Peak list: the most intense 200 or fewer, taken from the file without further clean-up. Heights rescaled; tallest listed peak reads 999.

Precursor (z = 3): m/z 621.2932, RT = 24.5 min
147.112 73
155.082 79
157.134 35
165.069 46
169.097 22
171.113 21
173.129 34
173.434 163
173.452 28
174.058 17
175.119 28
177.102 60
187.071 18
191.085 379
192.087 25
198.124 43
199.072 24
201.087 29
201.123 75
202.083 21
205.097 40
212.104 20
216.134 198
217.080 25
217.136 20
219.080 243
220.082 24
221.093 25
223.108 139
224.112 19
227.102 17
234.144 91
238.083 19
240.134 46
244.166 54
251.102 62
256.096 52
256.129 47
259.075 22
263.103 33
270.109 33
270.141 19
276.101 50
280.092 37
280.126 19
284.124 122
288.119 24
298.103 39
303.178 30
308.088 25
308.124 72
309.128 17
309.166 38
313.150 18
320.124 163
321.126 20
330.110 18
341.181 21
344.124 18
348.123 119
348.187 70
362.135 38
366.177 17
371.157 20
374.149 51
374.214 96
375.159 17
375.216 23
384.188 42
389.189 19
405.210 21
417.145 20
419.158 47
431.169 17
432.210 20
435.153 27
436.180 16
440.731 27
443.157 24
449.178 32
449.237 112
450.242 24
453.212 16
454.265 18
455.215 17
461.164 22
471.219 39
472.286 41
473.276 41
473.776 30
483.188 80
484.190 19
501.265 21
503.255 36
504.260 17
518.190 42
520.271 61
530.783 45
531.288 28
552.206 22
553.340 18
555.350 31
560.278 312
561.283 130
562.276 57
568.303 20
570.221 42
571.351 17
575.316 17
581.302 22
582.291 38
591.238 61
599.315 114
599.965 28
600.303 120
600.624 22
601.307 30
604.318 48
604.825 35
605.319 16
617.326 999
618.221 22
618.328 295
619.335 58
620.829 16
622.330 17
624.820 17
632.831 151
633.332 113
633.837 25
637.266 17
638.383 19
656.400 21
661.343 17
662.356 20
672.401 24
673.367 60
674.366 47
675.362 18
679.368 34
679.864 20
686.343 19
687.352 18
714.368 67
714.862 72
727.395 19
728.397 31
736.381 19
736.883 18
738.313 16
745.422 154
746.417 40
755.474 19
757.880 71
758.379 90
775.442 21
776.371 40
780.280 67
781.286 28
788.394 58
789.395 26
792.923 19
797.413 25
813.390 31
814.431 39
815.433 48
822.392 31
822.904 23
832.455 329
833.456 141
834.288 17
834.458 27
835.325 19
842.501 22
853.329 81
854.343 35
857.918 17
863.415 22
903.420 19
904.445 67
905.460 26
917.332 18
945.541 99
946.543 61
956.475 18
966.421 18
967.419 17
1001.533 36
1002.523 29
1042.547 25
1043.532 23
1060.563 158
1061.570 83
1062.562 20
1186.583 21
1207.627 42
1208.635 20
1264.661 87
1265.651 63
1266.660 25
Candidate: M(+15.99)AESYGFDISKPATNSK (99%)
Calculated mass: 1860.8564 Da; Backbone bonds with an ion: 16 of 16; Species: Clostridioides difficile; Precursor neutral mass: 1860.858 Da
Fragment ions: 617.326 = y6, 191.085 = a2, 832.455 = y8, 618.328 = y6 iso1, 219.080 = b2, 216.134 = y2-H2O, 320.124 = a3, 1060.563 = y10, 745.422 = y7, 632.831 = y12++, 833.456 = y8 iso1, 223.108 = internal SY-CO, 284.124 = b3-CH4SO, 600.303 = y6-NH3, 348.123 = b3, 599.315 = y6-H2O, 633.332 = y12++ iso1, 449.237 = y4, 945.541 = y9, 234.144 = y2, 758.379 = y14++ iso1, 1264.661 = y12, 1061.570 = y10 iso1, 483.188 = internal YGFD, 155.082 = b2-CH4SO, 201.123 = internal IS, 147.112 = y1, 308.124 = internal SYG, 757.880 = y14++, 348.187 = y3, 714.368 = y13++, 251.102 = internal SY, 591.238 = b6-CH4SO, 946.543 = y9 iso1, 520.271 = y5, 177.102 = internal GF-CO, 619.335 = y6 iso2, 815.433 = y8-NH3, 604.318 = y11++, 530.783 = y10++, 384.188 = internal PATN, 1207.627 = y11, 473.276 = y9++, 205.097 = internal GF, 814.431 = y8-H2O, 471.219 = internal PATNS, 309.166 = y6++, 503.255 = y5-NH3, 604.825 = y11++ iso1, 173.129 = internal IS-CO, 270.109 = internal AES-H2O, 263.103 = internal FD, 728.397 = y7-NH3, 813.390 = y15-H2O++, 822.392 = y15++, 473.776 = y9++ iso1, 601.307 = y6-NH3 iso1, 201.087 = internal AE, 531.288 = y10++ iso1, 834.458 = y8 iso2, 435.153 = b4, 217.080 = internal ES, 1042.547 = y10-H2O, 192.087 = a2 iso1, 221.093 = internal YG, 633.837 = y12++ iso2, 450.242 = y4 iso1, 288.119 = internal AES, 199.072 = internal ES-H2O, 220.082 = b2 iso1, 1043.532 = y10-NH3, 169.097 = internal PA, 202.083 = internal NS, 371.157 = b4-CH4SO, 417.145 = b4-H2O, 321.126 = a3 iso1, 432.210 = y4-NH3, 217.136 = y2-H2O iso1, 1208.635 = y11 iso1, 484.190 = internal YGFD iso1, 224.112 = internal SY-CO iso1, 330.110 = b3-H2O, 917.332 = b8, 966.421 = b9-CH4SO, 967.419 = b9-CH4SO iso1, 504.260 = y5-NH3 iso1, 309.128 = internal SYG iso1, 857.918 = y16++, 738.313 = b7-CH4SO

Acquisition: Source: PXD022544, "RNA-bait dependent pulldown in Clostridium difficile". Biological source: Clostridioides difficile 630. The sample: strain: 630; material: cell lysate; extract: RNA-bait pull-down eluate (streptavidin beads). Digestion: trypsin. Setup: Orbitrap Fusion, HCD.